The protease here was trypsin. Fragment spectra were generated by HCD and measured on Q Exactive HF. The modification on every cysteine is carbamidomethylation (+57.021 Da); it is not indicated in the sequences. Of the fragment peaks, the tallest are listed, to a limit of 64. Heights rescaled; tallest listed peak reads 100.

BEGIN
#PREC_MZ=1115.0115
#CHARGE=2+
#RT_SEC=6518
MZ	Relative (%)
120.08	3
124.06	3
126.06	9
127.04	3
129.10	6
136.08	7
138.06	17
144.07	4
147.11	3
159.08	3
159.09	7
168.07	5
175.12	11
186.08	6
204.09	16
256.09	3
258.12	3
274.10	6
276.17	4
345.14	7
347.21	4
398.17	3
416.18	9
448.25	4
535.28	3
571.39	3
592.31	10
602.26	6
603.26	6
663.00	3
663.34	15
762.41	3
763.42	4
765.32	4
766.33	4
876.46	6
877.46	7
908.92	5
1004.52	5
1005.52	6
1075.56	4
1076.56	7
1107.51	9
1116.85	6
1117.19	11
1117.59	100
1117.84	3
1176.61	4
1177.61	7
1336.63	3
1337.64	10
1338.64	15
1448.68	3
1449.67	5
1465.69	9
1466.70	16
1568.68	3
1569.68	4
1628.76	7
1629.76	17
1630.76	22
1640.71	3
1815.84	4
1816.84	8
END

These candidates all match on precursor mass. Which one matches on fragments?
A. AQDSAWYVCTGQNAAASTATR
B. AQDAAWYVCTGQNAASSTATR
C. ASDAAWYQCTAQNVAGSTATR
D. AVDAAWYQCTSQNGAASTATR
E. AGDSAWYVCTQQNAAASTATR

ASDAAWYQCTAQNVAGSTATR, choice C. Ion matches (b and y): 5 for A, 5 for B, 19 for C, 5 for D and 5 for E.

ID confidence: 99%
Explained peaks: y7 663.34 | y1 175.12 | y6 592.31 | b5 416.18 | imm W 159.09 | imm Y 136.08 | b4 345.14 | b3 274.10 | b6 602.26 | y9 876.46 | y10 1004.52 | y11 1075.56 | y4 448.25 | y12 1176.61 | y2 276.17 | b7 765.32 | y3 347.21 | y8 762.41 | y13 1336.63 | b5-H2O 398.17 | y5 535.28 | b3-H2O 256.09 | b2 159.08